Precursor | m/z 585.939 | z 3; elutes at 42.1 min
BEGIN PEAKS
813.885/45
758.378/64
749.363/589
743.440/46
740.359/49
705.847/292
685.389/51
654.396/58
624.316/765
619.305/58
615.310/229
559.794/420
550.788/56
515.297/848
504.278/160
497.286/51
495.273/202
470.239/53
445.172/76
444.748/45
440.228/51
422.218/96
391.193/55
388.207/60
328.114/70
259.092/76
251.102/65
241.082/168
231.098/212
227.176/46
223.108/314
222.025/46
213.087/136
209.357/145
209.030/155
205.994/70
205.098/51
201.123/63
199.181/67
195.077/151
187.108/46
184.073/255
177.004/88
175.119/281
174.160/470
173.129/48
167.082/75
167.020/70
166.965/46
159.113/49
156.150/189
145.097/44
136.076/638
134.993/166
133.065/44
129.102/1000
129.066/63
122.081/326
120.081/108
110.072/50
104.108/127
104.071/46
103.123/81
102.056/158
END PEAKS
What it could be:
#1 EESYEETIRDLSER: very strong
PTMs: none; Molecular formula: C72H114N20O31; Monoisotopic mass: 1754.7959 Da; Matched intensity: 48%; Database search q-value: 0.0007; Measured neutral mass: 1754.795 Da; Order not fixed by the main ion series: S12-E13
Peak annotations: y1 175.12, y3 391.19, y4 504.28, y5 619.31, y6^2 388.21, y7^2 444.75, y8^2 495.27, y9^2 559.79, y10^2 624.32, y11^2 705.85, y12^2 749.36, y13^2 813.89, b2 259.09, y6-NH3 758.38, y9-H2O^2 550.79, y10-H2O^2 615.31, y12-H2O^2 740.36, b2-H2O 241.08, b3-H2O 328.11, a1 102.06, a2 231.10, LS-CO internal 173.13, LS internal 201.12, SY-CO internal 223.11, SY internal 251.10, Imm-Y 136.08

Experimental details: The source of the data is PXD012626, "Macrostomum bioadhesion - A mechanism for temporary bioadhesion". organism=Macrostomum lignano. Conditions of this sample: strain: DV1. The proteins had been digested by trypsin. Fragmentation: HCD; instrument: Q Exactive.